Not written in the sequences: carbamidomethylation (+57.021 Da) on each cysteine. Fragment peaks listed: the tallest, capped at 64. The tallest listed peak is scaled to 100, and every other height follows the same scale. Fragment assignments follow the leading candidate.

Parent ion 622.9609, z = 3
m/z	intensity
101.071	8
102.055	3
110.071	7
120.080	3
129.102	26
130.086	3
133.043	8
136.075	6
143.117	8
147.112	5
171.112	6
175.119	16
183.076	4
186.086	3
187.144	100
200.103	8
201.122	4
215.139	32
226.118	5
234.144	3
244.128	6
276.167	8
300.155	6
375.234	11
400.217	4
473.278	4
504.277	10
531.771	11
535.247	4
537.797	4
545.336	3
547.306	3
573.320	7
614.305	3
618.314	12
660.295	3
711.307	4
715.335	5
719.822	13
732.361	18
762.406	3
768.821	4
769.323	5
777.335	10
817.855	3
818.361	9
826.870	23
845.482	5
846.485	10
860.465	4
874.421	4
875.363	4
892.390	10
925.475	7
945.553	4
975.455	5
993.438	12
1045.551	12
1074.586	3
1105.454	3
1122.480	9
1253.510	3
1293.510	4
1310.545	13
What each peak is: 175.119 [y1], 276.167 [y2], 375.234 [y3], 504.277 [y4], 618.314 [y5], 732.361 [y6], 892.390 [y7], 993.438 [y8], 1122.480 [y9], 1253.510 [y10], 1310.545 [y11], 719.822 [y12^2], 777.335 [y13^2], 826.870 [y14^2], 215.139 [b2], 244.128 [y4-NH3^2], 715.335 [y6-NH3], 875.363 [y7-NH3], 1105.454 [y9-NH3], 1293.510 [y11-NH3], 711.307 [y12-NH3^2], 768.821 [y13-NH3^2], 818.361 [y14-NH3^2], 187.144 [a2], 201.122 [internal VT], 400.217 [internal VDKG], 102.055 [imm. E], 133.043 [imm. C(cam)], 769.323 [y13-NH3^2 13C]
Call: TLVDKGMETCNNEVTR
How sure: 99%
Modifications: only the fixed ones | Elemental formula: C74H127N23O29S2 | Error: -0.1 ppm | Explained intensity: 64% | Bond coverage: 14 of 15 | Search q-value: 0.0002 | From protein: serine--tRNA ligase (LOC116300296, A0A6P8IA72) | Protein positions: 109-124

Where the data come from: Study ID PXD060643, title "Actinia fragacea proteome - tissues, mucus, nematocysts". The biological source of the sample is Actinia fragacea. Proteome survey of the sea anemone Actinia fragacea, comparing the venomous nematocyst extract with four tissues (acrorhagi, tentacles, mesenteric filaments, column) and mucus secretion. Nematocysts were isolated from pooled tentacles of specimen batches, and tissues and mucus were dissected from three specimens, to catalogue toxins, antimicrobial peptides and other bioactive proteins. The sample: material: nematocysts; extract: SDT buffer protein extract, trypsin digest. Protein digestion was performed with trypsin. Mass spectrometer used: Q Exactive HF.